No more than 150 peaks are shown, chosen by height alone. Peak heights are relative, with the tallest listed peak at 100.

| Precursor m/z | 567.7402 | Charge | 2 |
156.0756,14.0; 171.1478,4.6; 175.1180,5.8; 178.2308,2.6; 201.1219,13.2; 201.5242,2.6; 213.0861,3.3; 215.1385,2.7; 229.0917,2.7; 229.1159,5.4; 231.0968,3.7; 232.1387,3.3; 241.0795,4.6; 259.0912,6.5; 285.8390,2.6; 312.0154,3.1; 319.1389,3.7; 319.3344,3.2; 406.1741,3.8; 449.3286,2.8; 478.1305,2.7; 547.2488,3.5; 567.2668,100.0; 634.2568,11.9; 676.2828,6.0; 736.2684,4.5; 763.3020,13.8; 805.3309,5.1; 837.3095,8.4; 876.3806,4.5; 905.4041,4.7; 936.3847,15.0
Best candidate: EEIENNSYH
Estimated confidence: secure, 99%
Molecular formula: C47H67N13O20
Error: +2.9 ppm
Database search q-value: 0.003
Ion assignments:
156.0756  y1
231.0968  a2
241.0795  b2-H2O
259.0912  b2
319.1389  y2
406.1741  y3
634.2568  y5
763.3020  y6
876.3806  y7

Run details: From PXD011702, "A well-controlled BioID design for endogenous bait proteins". Sample: Homo sapiens. Experimental condition: strain: HCT116; material: cells; treatment: doxorubicin and biotin; dose: doxorubicin 1 µM; biotin 50 µM; time: 24 h; medium: McCoy's 5A with dialyzed FBS; extract: streptavidin enrichment of biotinylated proteins. Digest: trypsin. The peptides were measured on Q Exactive. Where isotope peaks gave a fragment's charge, it was converted to its singly charged m/z.